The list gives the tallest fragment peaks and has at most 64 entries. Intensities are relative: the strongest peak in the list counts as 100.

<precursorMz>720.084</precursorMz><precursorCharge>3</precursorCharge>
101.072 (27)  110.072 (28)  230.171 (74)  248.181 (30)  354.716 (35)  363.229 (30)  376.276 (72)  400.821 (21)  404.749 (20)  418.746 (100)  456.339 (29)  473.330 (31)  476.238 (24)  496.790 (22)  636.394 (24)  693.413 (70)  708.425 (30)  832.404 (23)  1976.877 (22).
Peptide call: [TMT6plex]-LLHDQVGVVQFGPYK[TMT6plex] 0.99
Molecular formula: C96[13C]8H162N22[15N]2O25
Matched intensity: 72%
Bond coverage: 7 of 14
Protein: Coatomer subunit alpha (copa, Q6DRK5)
Species: Danio rerio
Neutral mass: 2157.230 Da
Order not fixed by the main ion series: L1-L2, H3-D4, V6-G7, V8-F11, P13-Y14
Ions assigned:
101.072  imm. Q
110.072  imm. H
230.171  cleaved tag
354.716  b4²⁺
376.276  y1
418.746  b5²⁺
456.339  b2
496.790  b7²⁺
636.394  y3
693.413  y4
708.425  b4

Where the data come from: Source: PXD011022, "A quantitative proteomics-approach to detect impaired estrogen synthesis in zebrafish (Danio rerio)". The sample derives from Danio rerio. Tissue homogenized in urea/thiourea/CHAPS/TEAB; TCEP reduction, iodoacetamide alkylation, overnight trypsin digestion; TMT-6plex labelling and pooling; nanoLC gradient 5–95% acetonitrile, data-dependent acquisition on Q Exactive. Sample details: material: liver; time: 21 days exposure. Digestion of the proteins employed trypsin. The peptides were measured on Q Exactive.